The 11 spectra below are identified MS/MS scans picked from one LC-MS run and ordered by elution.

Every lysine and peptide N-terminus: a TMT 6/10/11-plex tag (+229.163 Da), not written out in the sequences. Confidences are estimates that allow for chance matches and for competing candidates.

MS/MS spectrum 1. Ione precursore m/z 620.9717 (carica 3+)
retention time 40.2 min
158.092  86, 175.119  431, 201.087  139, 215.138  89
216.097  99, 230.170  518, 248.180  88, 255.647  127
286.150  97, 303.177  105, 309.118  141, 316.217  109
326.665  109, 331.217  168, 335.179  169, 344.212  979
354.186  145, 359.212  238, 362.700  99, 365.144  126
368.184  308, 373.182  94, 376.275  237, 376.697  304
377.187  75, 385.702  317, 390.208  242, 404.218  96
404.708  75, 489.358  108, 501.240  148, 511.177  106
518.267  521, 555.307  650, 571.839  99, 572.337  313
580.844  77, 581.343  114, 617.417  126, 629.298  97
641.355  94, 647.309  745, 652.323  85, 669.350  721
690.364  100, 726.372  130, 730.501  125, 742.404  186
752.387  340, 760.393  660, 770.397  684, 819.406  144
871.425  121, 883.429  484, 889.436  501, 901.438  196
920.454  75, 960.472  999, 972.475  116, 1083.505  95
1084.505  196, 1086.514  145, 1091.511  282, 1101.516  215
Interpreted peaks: y8 = 960.472 | b1 = 344.212 | y5 = 647.309 | b4 = 669.350 | b5 = 770.397 | y6 = 760.393 | b3 = 555.307 | y4 = 518.267 | tag ion = 230.170 | y7 = 889.436 | b6-H2O = 883.429 | y1 = 175.119 | b5-H2O = 752.387 | y9 = 1091.511 | y3 = 390.208 | b8 = 1101.516 | b6 = 901.438 | a5 = 742.404 | y4-NH3 = 501.240 | internal AE = 201.087 | y7-H2O = 871.425 | b7 = 972.475 | a1 = 316.217 | y2 = 303.177 | internal NT = 216.097 | y2-NH3 = 286.150 | y5-H2O = 629.298 | b8-H2O = 1083.505 | y3-NH3 = 373.182 | a4 = 641.355 | y1-NH3 = 158.092 | b4-NH3 = 652.323
Best hit: NPNNTMAEIEQSQR, 0.99

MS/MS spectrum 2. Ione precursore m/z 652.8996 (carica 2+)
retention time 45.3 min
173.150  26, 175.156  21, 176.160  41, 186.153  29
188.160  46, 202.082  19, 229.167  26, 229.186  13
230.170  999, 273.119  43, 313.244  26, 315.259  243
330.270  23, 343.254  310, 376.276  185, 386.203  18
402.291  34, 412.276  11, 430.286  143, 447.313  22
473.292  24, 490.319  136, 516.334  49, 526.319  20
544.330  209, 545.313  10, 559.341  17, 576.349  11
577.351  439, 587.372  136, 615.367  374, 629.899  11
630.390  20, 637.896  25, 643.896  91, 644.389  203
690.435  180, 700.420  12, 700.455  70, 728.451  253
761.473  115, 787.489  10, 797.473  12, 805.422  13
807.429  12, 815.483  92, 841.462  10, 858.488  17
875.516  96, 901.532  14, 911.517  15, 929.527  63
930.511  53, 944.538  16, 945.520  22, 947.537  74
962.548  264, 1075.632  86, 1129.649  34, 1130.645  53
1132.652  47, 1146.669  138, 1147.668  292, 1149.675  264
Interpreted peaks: tag ion = 230.170 | y3 = 577.351 | b4 = 615.367 | b1 = 343.254 | y7 = 962.548 | b5 = 728.451 | a1 = 315.259 | b3 = 544.330 | precursor-NH3++ = 644.389 | y1 = 376.276 | y4 = 690.435 | b2 = 430.286 | a4 = 587.372 | y2 = 490.319 | y5 = 761.473 | y6 = 875.516 | b6 = 815.483 | precursor-H2O++ = 643.896 | a5 = 700.455 | b7 = 929.527 | a3 = 516.334 | internal SNA = 273.119 | a2 = 402.291 | y2-NH3 = 473.292 | y7-NH3 = 945.520 | b3-H2O = 526.319 | internal SN = 202.082 | internal SNAI = 386.203 | y3-H2O = 559.341 | y6-NH3 = 858.488 | y7-H2O = 944.538 | b7-H2O = 911.517 | a7 = 901.532 | b6-H2O = 797.473 | b2-H2O = 412.276 | a6 = 787.489
Best hit: LSNAISNK, 0.99

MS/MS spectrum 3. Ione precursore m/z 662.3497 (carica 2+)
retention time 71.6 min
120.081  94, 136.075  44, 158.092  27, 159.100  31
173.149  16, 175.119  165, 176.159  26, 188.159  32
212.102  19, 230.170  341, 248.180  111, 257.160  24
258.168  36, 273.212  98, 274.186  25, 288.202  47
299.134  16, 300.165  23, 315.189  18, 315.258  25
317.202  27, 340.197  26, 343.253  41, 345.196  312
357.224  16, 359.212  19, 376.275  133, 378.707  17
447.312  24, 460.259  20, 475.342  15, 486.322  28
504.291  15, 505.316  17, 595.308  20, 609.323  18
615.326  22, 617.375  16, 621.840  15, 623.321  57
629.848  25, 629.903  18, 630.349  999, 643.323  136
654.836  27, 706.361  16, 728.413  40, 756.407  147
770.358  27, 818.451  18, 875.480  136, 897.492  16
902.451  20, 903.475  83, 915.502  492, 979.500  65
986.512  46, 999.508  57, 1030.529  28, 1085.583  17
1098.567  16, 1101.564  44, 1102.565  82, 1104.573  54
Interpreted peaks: precursor-CH4SO++ = 630.349 | y8-CH4SO = 915.502 | tag ion = 230.170 | b1 = 345.196 | y1 = 175.119 | b5 = 756.407 | b4 = 643.323 | a6 = 875.480 | Imm-F = 120.081 | b6 = 903.475 | y8 = 979.500 | b7-CH4SO = 986.512 | a5 = 728.413 | y1-NH3 = 158.092 | a1 = 317.202 | y2 = 274.186 | y2-NH3 = 257.160 | a4 = 615.326 | y7-CH4SO = 818.451 | b8-CH4SO = 1085.583 | internal PSN = 299.134 | y5-CH4SO = 617.375 | y3-CH4SO = 357.224 | y4-CH4SO = 504.291
Best hit: DPSNLFM(ox)VR, 0.99

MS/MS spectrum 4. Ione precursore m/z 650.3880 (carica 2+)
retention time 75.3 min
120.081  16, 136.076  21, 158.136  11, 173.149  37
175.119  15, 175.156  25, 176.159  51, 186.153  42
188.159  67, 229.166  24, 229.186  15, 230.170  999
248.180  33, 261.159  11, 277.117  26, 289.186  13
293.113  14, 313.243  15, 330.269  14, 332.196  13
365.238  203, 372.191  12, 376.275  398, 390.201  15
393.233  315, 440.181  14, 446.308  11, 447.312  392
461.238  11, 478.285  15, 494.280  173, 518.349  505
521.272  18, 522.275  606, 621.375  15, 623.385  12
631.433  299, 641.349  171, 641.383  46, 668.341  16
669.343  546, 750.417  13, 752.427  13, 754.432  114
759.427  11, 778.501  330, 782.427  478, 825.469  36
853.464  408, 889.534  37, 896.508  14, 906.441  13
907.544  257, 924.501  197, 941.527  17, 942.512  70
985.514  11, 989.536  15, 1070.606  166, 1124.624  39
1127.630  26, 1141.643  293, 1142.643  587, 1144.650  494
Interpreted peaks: tag ion = 230.170 | b2 = 522.275 | b3 = 669.343 | y3 = 518.349 | b4 = 782.427 | b5 = 853.464 | y1 = 376.275 | y2 = 447.312 | y5 = 778.501 | b1 = 393.233 | y4 = 631.433 | y6 = 907.544 | a1 = 365.238 | b6 = 924.501 | a2 = 494.280 | a3 = 641.349 | a4 = 754.432 | precursor-H2O++ = 641.383 | y6-H2O = 889.534 | a5 = 825.469 | internal EF = 277.117 | Imm-Y = 136.076 | Imm-F = 120.081 | internal EFL = 390.201 | a6 = 896.508 | internal FLA = 332.196 | internal EFL-H2O = 372.191 | internal FL = 261.159 | internal EFLA = 461.238
Best hit: YEFLAAK, 0.99

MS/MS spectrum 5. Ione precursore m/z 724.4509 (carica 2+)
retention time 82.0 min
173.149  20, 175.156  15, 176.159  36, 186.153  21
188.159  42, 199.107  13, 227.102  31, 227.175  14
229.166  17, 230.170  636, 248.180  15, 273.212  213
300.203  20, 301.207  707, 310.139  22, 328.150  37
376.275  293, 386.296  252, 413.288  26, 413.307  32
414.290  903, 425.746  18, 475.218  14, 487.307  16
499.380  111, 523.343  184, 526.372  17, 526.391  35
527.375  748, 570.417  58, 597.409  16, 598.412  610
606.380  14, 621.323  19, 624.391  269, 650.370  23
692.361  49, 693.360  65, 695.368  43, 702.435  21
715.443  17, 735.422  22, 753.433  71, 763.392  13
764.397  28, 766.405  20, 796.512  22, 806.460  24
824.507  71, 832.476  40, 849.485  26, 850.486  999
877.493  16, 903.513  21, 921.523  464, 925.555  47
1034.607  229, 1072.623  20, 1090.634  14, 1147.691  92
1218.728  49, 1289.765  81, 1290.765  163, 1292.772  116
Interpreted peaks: y5 = 850.486 | b2 = 414.290 | b3 = 527.375 | b1 = 301.207 | tag ion = 230.170 | b4 = 598.412 | y6 = 921.523 | y1 = 376.275 | y3 = 624.391 | a2 = 386.296 | y7 = 1034.607 | a1 = 273.212 | y2 = 523.343 | a3 = 499.380 | y8 = 1147.691 | b6 = 824.507 | y4 = 753.433 | a4 = 570.417 | b7 = 925.555 | y5-H2O = 832.476 | internal PET = 328.150 | internal PE = 227.102 | internal PET-H2O = 310.139 | y4-H2O = 735.422 | a6 = 796.512 | y6-H2O = 903.513 | b8 = 1072.623 | y5++ = 425.746 | precursor-H2O++ = 715.443 | internal II = 227.175 | internal PETF = 475.218 | y3-H2O = 606.380 | internal PE-CO = 199.107
Best hit: AIIAPETFK, 0.99

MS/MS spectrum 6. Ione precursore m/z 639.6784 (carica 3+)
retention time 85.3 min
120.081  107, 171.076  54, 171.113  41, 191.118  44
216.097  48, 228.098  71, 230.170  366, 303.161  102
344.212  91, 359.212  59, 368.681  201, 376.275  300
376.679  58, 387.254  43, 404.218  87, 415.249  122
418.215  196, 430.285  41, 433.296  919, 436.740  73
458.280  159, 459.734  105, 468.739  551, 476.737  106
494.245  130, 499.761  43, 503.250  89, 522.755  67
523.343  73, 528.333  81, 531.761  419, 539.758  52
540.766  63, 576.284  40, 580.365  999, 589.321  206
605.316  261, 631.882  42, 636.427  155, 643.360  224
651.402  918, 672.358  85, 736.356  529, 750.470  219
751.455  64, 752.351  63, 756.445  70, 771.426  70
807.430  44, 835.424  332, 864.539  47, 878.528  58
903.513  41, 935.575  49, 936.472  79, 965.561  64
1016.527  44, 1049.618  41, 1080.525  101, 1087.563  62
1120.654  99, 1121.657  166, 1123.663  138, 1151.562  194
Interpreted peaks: y3 = 580.365 | y2 = 433.296 | y4 = 651.402 | tag ion = 230.170 | y1 = 376.275 | b3 = 605.316 | y5 = 750.470 | b2 = 458.280 | Imm-F = 120.081 | y8 = 965.561 | b4 = 752.351 | b1 = 359.212 | y7 = 878.528 | internal SGA = 216.097 | a2 = 430.285
Best hit: EVM(ox)M(ox)VTSGAVAFGK, 0.99

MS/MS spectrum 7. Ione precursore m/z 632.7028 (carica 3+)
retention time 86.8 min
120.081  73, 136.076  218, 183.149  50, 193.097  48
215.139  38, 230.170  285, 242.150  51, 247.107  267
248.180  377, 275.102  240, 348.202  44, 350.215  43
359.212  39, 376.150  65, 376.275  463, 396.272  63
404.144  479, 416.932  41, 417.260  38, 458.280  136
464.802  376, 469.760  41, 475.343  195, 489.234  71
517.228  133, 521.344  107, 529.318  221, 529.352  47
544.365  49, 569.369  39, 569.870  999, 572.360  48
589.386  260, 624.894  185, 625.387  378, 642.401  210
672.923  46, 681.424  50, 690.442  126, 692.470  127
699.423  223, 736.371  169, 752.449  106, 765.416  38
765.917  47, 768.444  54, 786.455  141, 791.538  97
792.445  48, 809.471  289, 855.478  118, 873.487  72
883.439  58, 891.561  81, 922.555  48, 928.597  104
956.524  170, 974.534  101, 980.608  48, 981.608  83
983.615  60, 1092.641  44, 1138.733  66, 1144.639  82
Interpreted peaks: y1 = 376.275 | y5 = 809.471 | tag ion = 230.170 | y3 = 589.386 | b5 = 699.423 | b3 = 529.318 | Imm-Y = 136.076 | b4 = 642.401 | y2 = 475.343 | b8-H2O = 956.524 | b6 = 786.455 | b2 = 458.280 | b7-H2O = 855.478 | y4 = 752.449 | b8 = 974.534 | b10 = 1144.639 | b7 = 873.487 | b6-H2O = 768.444 | internal ALG = 242.150 | y3-NH3 = 572.360 | y5-NH3 = 792.445 | y6 = 922.555
Best hit: IDALGSSTLGYNVK, 0.90

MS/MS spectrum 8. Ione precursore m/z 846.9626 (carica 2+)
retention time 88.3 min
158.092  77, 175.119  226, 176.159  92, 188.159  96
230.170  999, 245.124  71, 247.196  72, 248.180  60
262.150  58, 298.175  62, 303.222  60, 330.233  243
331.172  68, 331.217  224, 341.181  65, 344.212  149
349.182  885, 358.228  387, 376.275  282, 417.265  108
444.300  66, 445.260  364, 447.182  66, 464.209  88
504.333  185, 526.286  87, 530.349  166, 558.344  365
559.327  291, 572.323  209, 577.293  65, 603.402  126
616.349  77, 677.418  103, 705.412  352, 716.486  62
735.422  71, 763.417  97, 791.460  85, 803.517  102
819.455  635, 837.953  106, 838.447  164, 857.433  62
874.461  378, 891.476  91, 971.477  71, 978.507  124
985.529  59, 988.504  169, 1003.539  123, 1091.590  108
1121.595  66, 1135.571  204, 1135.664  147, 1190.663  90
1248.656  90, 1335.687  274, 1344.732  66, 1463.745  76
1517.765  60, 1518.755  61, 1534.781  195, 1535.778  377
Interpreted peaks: tag ion = 230.170 | y3 = 349.182 | b5 = 819.455 | b1 = 358.228 | y8 = 874.461 | b3 = 558.344 | b2 = 445.260 | b4 = 705.412 | y12 = 1335.687 | a1 = 330.233 | y1 = 175.119 | y10 = 1135.571 | y9 = 988.504 | a3 = 530.349 | precursor-NH3++ = 838.447 | b7 = 1003.539 | a2 = 417.265 | precursor-H2O++ = 837.953 | a4 = 677.418 | y11 = 1248.656 | y4 = 464.209 | internal PSLLD = 526.286 | a5 = 791.460 | y1-NH3 = 158.092 | y9-NH3 = 971.477 | y2-NH3 = 245.124 | y3-H2O = 331.172 | b10 = 1344.732 | y4-NH3 = 447.182 | y5 = 577.293 | y8-NH3 = 857.433 | internal PSL = 298.175 | b7-H2O = 985.529 | y2 = 262.150
Best hit: QSLFNPSLLDSSR, 0.90
Probably mixed in: TIDGFQSLVQK/2 at m/z 847.50, with y1 = 376.275 | b2 = 444.300 | y2 = 504.333 | b3 = 559.327 | y3 = 603.402 | b4 = 616.349 | y4 = 716.486 | b5 = 763.417 | y5 = 803.517 | b6 = 891.476 | b7 = 978.507 | b8 = 1091.590 | y8 = 1135.664 | b9 = 1190.663

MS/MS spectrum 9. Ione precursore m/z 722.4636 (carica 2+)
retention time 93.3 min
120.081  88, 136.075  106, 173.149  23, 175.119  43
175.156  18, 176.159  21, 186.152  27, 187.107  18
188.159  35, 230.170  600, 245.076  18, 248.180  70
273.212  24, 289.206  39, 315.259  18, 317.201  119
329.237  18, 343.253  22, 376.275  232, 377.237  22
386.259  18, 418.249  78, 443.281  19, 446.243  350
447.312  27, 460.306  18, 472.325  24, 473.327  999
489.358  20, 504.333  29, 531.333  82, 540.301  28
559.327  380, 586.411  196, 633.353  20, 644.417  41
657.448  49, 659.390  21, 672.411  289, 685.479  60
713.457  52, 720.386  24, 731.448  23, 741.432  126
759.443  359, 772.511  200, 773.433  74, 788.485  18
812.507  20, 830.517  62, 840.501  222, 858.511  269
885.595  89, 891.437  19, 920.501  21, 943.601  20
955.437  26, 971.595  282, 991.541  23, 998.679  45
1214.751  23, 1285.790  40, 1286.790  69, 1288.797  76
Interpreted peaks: y2 = 473.327 | tag ion = 230.170 | b3 = 559.327 | b5 = 759.443 | b2 = 446.243 | b4 = 672.411 | b7 = 971.595 | b6 = 858.511 | y1 = 376.275 | b6-H2O = 840.501 | y5 = 772.511 | y3 = 586.411 | b5-H2O = 741.432 | b1 = 317.201 | y6 = 885.595 | a3 = 531.333 | a2 = 418.249 | a6 = 830.517 | y4 = 685.479 | precursor-H2O++ = 713.457 | y7 = 998.679 | a4 = 644.417 | a1 = 289.206 | a5 = 731.448 | a7 = 943.601 | internal SV = 187.107
Best hit: SELISVLPK, 0.99

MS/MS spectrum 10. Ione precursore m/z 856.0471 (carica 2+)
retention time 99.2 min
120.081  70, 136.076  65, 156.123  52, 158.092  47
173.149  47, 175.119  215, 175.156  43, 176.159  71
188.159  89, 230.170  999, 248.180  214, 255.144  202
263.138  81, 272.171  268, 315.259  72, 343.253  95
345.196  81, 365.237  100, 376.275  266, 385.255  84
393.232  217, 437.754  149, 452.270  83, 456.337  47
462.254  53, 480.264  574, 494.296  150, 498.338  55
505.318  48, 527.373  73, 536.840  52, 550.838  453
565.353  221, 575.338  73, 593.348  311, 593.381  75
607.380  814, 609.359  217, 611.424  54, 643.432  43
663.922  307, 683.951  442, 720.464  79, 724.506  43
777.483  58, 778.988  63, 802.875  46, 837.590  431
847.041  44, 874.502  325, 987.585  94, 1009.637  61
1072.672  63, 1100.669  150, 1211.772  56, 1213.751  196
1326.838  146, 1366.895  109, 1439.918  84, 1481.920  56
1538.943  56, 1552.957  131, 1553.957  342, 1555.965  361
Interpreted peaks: tag ion = 230.170 | b7++ = 607.380 | b6++ = 550.838 | y10++ = 683.951 | y7 = 837.590 | b4 = 874.502 | b8++ = 663.922 | y2 = 272.171 | y1 = 175.119 | y2-NH3 = 255.144 | b7 = 1213.751 | b5++ = 494.296 | b6 = 1100.669 | b8 = 1326.838 | y10 = 1366.895 | b5 = 987.585 | y3 = 385.255 | b9 = 1439.918 | b1 = 345.196 | b9++ = 720.464 | a6 = 1072.672 | y9 = 1009.637 | y4 = 498.338 | y5 = 611.424 | y9++ = 505.318 | y1-NH3 = 158.092 | precursor-H2O++ = 847.041 | y6 = 724.506
Best hit: DKGDLILIIPR, 0.99

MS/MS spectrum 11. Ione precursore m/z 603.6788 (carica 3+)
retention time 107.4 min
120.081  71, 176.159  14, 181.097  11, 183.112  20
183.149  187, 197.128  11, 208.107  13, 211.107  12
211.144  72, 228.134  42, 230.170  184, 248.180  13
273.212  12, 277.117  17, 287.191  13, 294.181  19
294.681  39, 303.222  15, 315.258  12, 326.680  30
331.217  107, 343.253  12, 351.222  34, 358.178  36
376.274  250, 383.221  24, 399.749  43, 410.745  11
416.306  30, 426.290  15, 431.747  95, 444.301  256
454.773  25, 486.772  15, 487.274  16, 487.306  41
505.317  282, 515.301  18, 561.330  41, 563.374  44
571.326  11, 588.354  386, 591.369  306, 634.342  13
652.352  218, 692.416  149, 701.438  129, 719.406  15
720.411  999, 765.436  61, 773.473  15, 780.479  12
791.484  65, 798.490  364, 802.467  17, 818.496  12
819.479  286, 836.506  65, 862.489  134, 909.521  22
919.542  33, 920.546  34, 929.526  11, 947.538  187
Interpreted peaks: b4 = 720.411 | y3-CH4SO = 588.354 | y5-CH4SO = 798.490 | b3 = 591.369 | b5 = 819.479 | y2 = 505.317 | b2 = 444.301 | y1 = 376.274 | y3 = 652.352 | internal PL-CO = 183.149 | b6 = 947.538 | tag ion = 230.170 | a4 = 692.416 | y5 = 862.489 | y4-CH4SO = 701.438 | b1 = 331.217 | y5++ = 431.747 | internal PL = 211.144 | Imm-F = 120.081 | a5 = 791.484 | y4 = 765.436 | a3 = 563.374 | y5-CH4SO++ = 399.749 | internal VQ = 228.134 | y2-H2O = 487.306 | y3-CH4SO++ = 294.681 | internal PLM(ox) = 358.178 | a6 isotope = 920.546 | y4-CH4SO++ = 351.222 | a6 = 919.542 | a2 = 416.306 | y3++ = 326.680 | y4++ = 383.221 | internal FE = 277.117 | y6-H2O++ isotope = 487.274 | b2-H2O = 426.290 | a1 = 303.222 | y6-H2O++ = 486.772 | y3-H2O = 634.342 | b6-H2O = 929.526
Best hit: TLFEVQPLM(ox)EK, 0.99

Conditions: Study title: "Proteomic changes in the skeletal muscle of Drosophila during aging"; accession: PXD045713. Source species: Drosophila melanogaster. Sample conditions: run type: fraction series; strain: w1118; material: thorax (skeletal muscle), male; mixed conditions: age 1 week and 8 weeks; fraction: 3. The protease used was trypsin. Acquisition: HCD on Orbitrap Fusion.